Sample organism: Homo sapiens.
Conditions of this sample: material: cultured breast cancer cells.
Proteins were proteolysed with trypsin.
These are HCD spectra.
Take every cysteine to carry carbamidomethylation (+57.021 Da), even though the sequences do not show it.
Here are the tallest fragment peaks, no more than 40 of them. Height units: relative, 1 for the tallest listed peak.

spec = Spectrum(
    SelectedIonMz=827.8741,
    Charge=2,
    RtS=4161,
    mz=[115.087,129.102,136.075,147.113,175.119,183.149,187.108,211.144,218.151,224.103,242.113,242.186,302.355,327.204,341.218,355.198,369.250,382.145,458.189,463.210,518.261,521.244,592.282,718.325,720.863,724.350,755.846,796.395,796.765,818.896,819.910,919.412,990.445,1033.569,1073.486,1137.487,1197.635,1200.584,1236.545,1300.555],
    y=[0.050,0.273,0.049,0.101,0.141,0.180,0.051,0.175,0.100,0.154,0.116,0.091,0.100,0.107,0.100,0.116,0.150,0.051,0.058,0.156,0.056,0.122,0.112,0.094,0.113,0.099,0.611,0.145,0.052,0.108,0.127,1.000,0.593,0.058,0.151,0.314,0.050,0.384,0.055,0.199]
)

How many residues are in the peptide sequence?
The peptide is 14 residues long.

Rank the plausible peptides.
GSPLYM[Oxidation]APEMVCQR [firm]

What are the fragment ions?
Imm-Y at 136.075, y(1) at 175.119, internal PL-28 at 183.149, internal PL at 211.144, b(3)-18 at 224.103, b(3) at 242.113, a(4) at 327.204, b(4) at 355.198, internal YM[Oxidation]A at 382.145, y(3) at 463.210, b(5) at 518.261, internal PLYM[Oxidation] at 521.244, internal PLYM[Oxidation]A at 592.282, b(7)-18 at 718.325, y(12)^2+ at 755.846, y(7) at 919.412, y(8) at 990.445, y(9)-64 at 1073.486, y(9) at 1137.487, y(10)-64 at 1236.545, y(10) at 1300.555

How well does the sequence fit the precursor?
The expected m/z is 827.8729, making the error +1.4 ppm.

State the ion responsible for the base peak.
m/z 919.412 is y(7): the last 7 residues (PEMVCQR), charge 1+.